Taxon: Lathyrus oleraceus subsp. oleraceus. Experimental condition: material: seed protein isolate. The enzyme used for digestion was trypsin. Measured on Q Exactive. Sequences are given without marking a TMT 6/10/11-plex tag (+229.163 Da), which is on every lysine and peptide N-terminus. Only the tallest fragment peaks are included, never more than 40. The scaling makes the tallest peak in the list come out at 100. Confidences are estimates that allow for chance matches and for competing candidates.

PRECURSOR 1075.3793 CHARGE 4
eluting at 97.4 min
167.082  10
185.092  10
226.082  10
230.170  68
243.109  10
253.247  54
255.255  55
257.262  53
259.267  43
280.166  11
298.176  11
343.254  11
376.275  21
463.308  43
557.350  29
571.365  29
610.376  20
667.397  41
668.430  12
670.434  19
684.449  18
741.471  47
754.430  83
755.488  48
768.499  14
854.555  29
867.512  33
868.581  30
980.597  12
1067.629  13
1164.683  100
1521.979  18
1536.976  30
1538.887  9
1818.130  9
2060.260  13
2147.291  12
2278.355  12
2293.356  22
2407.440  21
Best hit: not identified